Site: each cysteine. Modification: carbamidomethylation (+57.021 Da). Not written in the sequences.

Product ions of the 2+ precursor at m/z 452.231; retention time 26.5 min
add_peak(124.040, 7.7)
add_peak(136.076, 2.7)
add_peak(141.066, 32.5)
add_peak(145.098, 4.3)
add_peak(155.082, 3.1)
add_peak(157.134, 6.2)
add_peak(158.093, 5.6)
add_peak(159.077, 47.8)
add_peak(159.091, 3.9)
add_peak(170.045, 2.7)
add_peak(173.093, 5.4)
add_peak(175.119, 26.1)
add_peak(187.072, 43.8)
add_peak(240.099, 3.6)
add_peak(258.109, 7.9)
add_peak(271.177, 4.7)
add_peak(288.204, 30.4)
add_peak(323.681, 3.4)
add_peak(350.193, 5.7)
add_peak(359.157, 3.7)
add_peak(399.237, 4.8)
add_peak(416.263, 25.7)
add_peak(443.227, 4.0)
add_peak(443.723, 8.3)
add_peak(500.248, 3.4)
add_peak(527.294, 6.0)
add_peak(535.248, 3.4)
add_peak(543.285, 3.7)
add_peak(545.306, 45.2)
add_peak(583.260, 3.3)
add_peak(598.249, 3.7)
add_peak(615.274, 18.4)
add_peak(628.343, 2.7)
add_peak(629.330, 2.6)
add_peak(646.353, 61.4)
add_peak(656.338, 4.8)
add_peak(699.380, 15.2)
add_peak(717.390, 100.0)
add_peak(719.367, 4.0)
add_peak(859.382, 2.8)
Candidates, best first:
#1 GEATEQLR	very high
Chemical formula: C36H62N12O15; Matched intensity: 83%; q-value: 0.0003; Source protein: Acetolactate synthase large subunit IlvB1 (ilvB1, P9WG41); Location: 252-259; Residues the ladder does not order: G1-E2
Ion assignments: int(AT-CO) 145.098 | int(AT-H2O) 155.082 | y(1)-NH3 158.093 | a(2) 159.077 | int(AT) 173.093 | y(1) 175.119 | b(2) 187.072 | b(3)-H2O 240.099 | b(3) 258.109 | y(2)-NH3 271.177 | y(2) 288.204 | y(5) 2+ 323.681 | y(6)-H2O 2+ 350.193 | b(4) 359.157 | y(3)-NH3 399.237 | y(3) 416.263 | parent-H2O 2+ 443.227 | parent-NH3 2+ 443.723 | y(4)-H2O 527.294 | y(4) 545.306 | b(6)-H2O 598.249 | y(5)-H2O 628.343 | y(5)-NH3 629.330 | y(5) 646.353 | y(6)-H2O 699.380 | y(6) 717.390

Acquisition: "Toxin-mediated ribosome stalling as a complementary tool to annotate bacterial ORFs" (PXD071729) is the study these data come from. Sample from Mycobacterium tuberculosis H37Rv. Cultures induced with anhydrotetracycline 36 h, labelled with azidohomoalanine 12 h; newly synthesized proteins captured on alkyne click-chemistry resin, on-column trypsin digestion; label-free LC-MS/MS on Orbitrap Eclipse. The protein sample was treated with trypsin for digestion. The instrument in this experiment was Orbitrap Eclipse.